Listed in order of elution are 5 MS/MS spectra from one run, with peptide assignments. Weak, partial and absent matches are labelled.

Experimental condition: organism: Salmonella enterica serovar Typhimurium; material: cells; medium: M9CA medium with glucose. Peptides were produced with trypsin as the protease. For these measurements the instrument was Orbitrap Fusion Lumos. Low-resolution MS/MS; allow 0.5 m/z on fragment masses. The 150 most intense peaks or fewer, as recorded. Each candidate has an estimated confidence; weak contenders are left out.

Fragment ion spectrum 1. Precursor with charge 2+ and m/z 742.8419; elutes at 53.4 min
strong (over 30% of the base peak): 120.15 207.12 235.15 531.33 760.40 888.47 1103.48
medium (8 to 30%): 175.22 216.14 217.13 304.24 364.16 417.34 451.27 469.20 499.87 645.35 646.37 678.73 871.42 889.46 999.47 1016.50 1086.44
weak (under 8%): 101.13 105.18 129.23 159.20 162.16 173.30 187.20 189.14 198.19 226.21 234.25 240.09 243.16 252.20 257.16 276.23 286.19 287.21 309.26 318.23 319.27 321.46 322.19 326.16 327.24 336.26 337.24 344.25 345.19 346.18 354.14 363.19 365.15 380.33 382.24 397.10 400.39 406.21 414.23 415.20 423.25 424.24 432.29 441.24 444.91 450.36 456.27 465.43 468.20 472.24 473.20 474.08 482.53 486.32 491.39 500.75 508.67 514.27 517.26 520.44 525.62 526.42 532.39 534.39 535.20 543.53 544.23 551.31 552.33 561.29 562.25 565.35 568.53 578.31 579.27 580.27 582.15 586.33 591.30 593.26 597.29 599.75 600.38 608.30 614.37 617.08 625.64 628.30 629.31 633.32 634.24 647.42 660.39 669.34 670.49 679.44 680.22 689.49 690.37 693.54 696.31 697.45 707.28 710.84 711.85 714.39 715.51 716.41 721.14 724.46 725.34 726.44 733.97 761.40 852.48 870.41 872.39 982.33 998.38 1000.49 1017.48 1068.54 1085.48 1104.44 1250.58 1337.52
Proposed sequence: FSFSQQNN(deam)NIER - low; alternatively FSFSQQN(deam)NNIER - very low; alternatively FSFSQQNNN(deam)IER - very low
Same sequence; the site is what is uncertain.
Observed mass: 1483.669 Da
Fragment annotation, assuming the first:
ion	m/z
y1	175.22
a2	207.12
b2-H2O	217.13
b2	235.15
y2-H2O	286.19
y2-NH3	287.21
y2	304.24
a3	354.14
b3-H2O	364.16
b3-H2O+i	365.15
b3	382.24
y3	417.34
a4	441.24
b4-H2O	451.27
b4	469.20
y8-H2O^2	499.87
y4-NH3	514.27
y4	531.33
y4+i	532.39
b5-H2O	579.27
b5	597.29
y5-H2O	628.30
y5	646.37
y5+i	647.42
b6-H2O	707.28
b6	725.34
b6+i	726.44
y6	760.40
y6+i	761.40
y7-H2O	870.41
y7-NH3	871.42
y7-NH3+i	872.39
y7	888.47
y7+i	889.46
y8-NH3	999.47
y8-NH3+i	1000.49
y8	1016.50
y8+i	1017.48
b9	1068.54
y9-NH3	1086.44
y9	1103.48
y9+i	1104.44
y10	1250.58

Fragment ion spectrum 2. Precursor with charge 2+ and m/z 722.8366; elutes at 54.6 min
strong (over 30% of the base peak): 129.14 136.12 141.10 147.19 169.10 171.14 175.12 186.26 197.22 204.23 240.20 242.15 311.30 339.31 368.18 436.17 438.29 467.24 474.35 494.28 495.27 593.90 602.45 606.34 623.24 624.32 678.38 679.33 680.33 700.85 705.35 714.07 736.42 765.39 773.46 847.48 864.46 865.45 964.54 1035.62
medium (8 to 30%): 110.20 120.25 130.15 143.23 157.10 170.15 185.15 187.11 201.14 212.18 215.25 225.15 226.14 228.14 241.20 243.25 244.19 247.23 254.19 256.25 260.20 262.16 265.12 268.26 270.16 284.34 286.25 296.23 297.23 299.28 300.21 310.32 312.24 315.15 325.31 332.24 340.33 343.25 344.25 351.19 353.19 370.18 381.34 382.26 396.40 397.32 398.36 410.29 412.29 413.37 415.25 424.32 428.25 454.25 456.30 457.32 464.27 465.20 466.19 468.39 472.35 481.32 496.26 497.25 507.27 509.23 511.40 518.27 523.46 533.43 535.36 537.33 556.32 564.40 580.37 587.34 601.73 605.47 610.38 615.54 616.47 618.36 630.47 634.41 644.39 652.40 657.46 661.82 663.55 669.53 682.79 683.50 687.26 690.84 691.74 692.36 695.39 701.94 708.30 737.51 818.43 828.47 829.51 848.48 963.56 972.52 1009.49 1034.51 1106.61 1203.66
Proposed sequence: LQGDTLDGETAFR with a sodium ion in place of a proton (+21.982 Da); the site is not settled - fairly high
Observed mass: 1443.659 Da
Fragment annotation:
ion	m/z
y1-H2O	157.10
y1	175.12
b2-NH3	225.15
b2	242.15
b3	299.28
b4	436.17
y4	494.28
a5	509.23
b5	537.33
y11^2	602.45
y5	623.24
y6	680.33
p-H2O^2	714.07
b7	765.39
y9	1009.49
y11	1203.66

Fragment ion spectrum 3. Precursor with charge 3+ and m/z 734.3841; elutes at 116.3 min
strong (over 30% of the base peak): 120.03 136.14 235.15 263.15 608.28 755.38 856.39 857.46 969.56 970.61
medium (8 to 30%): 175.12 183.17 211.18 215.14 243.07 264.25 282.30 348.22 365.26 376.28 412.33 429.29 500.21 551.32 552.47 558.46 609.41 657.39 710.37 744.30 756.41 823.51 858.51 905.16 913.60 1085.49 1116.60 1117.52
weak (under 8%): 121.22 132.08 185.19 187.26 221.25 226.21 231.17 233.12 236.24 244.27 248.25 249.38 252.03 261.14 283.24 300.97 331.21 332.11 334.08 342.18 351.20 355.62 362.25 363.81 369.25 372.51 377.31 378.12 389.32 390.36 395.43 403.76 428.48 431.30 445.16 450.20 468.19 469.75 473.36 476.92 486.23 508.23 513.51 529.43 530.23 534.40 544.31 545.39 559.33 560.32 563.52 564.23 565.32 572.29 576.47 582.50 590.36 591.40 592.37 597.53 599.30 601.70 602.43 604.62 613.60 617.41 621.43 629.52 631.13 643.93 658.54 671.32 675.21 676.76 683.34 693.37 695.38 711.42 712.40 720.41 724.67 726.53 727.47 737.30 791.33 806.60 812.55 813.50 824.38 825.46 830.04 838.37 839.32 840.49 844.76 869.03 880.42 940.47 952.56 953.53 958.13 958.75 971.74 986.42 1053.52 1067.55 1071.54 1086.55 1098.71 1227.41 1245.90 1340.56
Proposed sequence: YVLPLASVNQFLTFGGEW(kyn)R - fairly high
Observed mass: 2200.130 Da
Fragment annotation:
ion	m/z
imm F	120.03
imm Y	136.14
y1	175.12
y2^2	183.17
a2	235.15
b2	263.15
a3 or y2-NH3	348.22
y2	365.26
b3	376.28
b4	473.36
y4	551.32
y4+i	552.47
y5	608.28
y5+i	609.41
b6	657.39
b6+i	658.54
y6	755.38
y6+i	756.41
y7-H2O	838.37
y7	856.39
y7+i	857.46
y16^2	913.60
y8	969.56
y8+i	970.61
b10	1085.49
b10+i	1086.55
y9	1116.60

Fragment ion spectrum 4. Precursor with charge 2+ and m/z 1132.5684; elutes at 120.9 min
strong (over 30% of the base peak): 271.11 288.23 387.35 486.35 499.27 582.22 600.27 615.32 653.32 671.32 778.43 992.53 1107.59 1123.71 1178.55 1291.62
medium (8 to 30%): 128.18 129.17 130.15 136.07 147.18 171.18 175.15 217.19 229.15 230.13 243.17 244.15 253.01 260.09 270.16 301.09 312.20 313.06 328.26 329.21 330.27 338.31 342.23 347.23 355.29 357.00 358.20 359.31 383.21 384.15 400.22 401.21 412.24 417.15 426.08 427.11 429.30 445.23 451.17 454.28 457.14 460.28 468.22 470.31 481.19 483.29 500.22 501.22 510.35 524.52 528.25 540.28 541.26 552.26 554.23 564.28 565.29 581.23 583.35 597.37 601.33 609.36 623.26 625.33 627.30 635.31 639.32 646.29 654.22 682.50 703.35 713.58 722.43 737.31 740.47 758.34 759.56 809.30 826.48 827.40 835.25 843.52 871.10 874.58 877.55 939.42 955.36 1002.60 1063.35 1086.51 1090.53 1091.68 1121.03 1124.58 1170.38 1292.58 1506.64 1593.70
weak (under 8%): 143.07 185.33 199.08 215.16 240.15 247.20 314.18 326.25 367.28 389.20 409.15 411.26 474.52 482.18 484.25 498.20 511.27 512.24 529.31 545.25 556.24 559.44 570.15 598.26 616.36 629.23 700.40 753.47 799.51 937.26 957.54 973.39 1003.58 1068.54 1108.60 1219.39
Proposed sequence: (ac)-LDLDTASSQLADDVYEVVLR - fairly high
Observed mass: 2263.122 Da
Fragment annotation:
ion	m/z
a1	128.18
imm Y	136.07
y1	175.15
a2	243.17
b2-H2O	253.01
y2-H2O	270.16
b2	271.11
y2	288.23
b3	384.15
y3	387.35
b4-H2O	481.19
y4	486.35
b4	499.27
b4+i	500.22
b5-H2O	582.22
b5-H2O+i	583.35
y5-H2O	597.37
b5	600.27
b5+i	601.33
y5	615.32
y5+i	616.36
y11^2	646.29
b6-H2O	653.32
b6-H2O+i	654.22
b6	671.32
b7	758.34
y6	778.43
b8-H2O	827.40
y7	877.55
b9-H2O	955.36
b9	973.39
y8	992.53
b10-H2O	1068.54
b10	1086.51
y9-NH3	1090.53
y9	1107.59
y9+i	1108.60
p-H2O^2	1123.71
y10	1178.55
y11	1291.62
y11+i	1292.58
y13	1506.64
y14	1593.70

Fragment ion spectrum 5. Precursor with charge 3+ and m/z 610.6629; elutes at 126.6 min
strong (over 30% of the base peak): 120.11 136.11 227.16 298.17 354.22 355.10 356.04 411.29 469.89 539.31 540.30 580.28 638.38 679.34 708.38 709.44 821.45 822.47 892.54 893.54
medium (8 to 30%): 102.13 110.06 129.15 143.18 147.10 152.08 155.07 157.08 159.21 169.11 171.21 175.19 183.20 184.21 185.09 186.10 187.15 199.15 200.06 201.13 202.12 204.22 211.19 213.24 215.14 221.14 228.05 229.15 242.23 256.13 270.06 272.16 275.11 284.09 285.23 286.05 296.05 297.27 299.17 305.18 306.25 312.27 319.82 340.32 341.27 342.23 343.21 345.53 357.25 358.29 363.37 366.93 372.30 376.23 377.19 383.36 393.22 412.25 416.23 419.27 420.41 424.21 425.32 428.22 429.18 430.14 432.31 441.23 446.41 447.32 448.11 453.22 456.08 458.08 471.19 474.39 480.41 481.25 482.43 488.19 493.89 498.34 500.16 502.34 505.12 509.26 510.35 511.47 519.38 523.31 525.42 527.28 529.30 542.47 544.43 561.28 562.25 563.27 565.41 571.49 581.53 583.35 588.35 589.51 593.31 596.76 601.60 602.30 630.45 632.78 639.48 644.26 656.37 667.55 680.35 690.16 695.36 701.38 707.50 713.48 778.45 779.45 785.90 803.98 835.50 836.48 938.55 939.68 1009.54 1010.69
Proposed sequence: (+26)-EAAIQVSNVAIFNAATGK - fairly high
Observed mass: 1828.967 Da
Fragment annotation:
ion	m/z
imm F	120.11
y1-H2O	129.15
y1	147.10
y2-H2O	186.10
a2	199.15
y2	204.22
b2	227.16
b3	298.17
y3	305.18
y4	376.23
y4+i	377.19
b4-H2O	393.22
b4	411.29
b4+i	412.25
y5	447.32
b9^2	469.89
b5	539.31
y6	561.28
b6	638.38
b6+i	639.48
y7	708.38
y7+i	709.44
y8	821.45
y8+i	822.47
y9	892.54
y9+i	893.54
b9	938.55
b10	1009.54